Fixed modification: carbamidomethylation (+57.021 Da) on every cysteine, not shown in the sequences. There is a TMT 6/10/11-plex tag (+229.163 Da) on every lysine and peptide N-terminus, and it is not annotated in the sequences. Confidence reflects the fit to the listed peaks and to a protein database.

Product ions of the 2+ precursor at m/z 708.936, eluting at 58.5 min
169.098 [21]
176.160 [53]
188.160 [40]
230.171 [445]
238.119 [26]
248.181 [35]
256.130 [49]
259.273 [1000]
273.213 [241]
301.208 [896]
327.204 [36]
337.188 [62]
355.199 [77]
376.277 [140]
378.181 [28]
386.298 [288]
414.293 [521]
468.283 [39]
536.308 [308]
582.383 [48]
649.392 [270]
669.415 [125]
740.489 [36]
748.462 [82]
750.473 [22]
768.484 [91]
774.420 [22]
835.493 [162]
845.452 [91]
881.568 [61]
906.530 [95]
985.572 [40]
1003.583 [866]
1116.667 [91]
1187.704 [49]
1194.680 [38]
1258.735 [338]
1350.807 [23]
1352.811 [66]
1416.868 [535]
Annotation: 376.277 is y1 | 536.308 is y2 | 649.392 is y3 | 748.462 is y4 | 835.493 is y5 | 906.530 is y6 | 1003.583 is y7 | 1116.667 is y8 | 301.208 is b1 | 414.293 is b2 | 582.383 is b4 | 669.415 is b5 | 768.484 is b6 | 881.568 is b7 | 985.572 is y7-H2O | 750.473 is b6-H2O | 273.213 is a1 | 386.298 is a2 | 740.489 is a6 | 1416.868 is precursor | 169.098 is int. PA | 238.119 is int. PAS-H2O | 256.130 is int. PAS | 355.199 is int. PASV | 468.283 is int. PASVI | 230.171 is whole tag
Interpretation: AIPASVICK
Confidence: confident
Elemental formula: C58[13C]8H115N13[15N]2O16S; Monoisotopic mass: 1415.8576 Da; Backbone bonds with an ion: 8 of 8; Source protein: 2-oxoglutarate dehydrogenase E1 component (odhA, P23129); Location: 122-130; Precursor neutral mass: 1415.857 Da; Stretches of unproven order: none

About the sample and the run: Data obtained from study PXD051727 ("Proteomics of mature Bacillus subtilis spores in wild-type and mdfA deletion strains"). The sample was sourced from Bacillus subtilis PY79. Sample details: strain: PY79; material: mature spores; extract: high pH reversed-phase peptide fraction; fraction: 7. Peptides were generated by digestion with trypsin. Data acquired on Orbitrap Fusion.